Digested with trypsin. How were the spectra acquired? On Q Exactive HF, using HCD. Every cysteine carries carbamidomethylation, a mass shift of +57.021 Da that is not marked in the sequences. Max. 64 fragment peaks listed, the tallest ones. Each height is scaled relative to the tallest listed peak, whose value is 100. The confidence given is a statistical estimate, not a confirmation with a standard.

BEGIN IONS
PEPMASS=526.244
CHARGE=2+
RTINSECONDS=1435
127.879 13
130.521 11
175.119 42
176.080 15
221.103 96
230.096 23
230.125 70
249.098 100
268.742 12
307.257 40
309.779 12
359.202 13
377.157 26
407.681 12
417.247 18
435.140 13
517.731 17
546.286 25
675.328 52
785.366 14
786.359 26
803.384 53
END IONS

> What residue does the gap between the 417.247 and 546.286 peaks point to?
With a residue mass of 129.043, glutamate (E) matches the gap of 129.039.

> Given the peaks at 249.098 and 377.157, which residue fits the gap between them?
The step is 128.059; glutamine (Q) has residue mass 128.059 and matches it.

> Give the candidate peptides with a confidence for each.
1) (-17.03)-QHQEEIER [99%]

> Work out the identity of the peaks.
y1 (175.119), y3 (417.247), y4 (546.286), y5 (675.328), y6 (803.384), b2 (249.098), b3 (377.157), y6-H2O (785.366), y6-NH3 (786.359), a2 (221.103), parent-NH3²⁺ (517.731)

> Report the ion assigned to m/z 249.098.
That's b2 at m/z 249.098, in other words the first 2 residues (QH), charge 1+.